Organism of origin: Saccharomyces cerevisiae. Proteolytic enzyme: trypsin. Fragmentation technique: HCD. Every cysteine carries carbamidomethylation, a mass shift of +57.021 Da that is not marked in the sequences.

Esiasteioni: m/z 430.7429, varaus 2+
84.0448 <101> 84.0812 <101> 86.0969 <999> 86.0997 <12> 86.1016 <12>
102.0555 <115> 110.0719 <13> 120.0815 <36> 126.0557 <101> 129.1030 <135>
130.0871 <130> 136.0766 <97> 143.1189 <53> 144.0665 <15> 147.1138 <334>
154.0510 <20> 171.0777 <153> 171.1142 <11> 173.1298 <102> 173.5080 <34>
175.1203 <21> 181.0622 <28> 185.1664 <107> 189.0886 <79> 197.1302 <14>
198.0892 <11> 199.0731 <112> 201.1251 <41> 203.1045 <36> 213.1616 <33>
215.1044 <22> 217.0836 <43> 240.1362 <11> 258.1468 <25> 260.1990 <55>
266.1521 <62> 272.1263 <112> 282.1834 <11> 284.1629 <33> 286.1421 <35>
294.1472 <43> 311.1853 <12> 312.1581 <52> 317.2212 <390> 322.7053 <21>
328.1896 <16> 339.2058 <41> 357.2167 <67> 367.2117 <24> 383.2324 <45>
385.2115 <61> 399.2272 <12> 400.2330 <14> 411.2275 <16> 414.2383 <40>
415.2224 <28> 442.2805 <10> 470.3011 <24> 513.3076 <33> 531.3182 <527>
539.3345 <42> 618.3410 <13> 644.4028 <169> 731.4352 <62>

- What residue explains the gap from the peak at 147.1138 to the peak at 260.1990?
  A difference of 113.0852 is observed; it matches leucine or isoleucine (L/I), residue mass 113.0841.

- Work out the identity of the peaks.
  84.0448 (immonium E-H2O), 84.0812 (immonium K-NH3), 86.0969 (immonium L/I), 102.0555 (a1+), 129.1030 (y1-H2O+), 130.0871 (y1-NH3+), 143.1189 (internal-GI-CO), 147.1138 (y1+), 171.1142 (internal-GI), 173.1298 (internal-SL-CO), 185.1664 (internal-LV-CO), 189.0886 (a2+), 199.0731 (b2-H2O+), 201.1251 (internal-SL), 213.1616 (internal-LV), 215.1044 (internal-VD), 217.0836 (b2+), 260.1990 (y2+), 272.1263 (internal-VDG), 286.1421 (internal-DGI), 312.1581 (b3-H2O+), 317.2212 (y3+), 322.7053 (y6++), 328.1896 (internal-LVD), 357.2167 (y7-H2O++), 385.2115 (internal-LVDG), 411.2275 (b4-H2O+), 414.2383 (y4-H2O+), 415.2224 (y4-NH3+), 513.3076 (y5-H2O+), 531.3182 (y5+), 644.4028 (y6+), 731.4352 (y7+)

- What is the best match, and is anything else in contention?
  ESLVDGIK, 99%

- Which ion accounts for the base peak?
  mz=86.0969; ion=immonium L/I; description=the immonium ion of leucine or isoleucine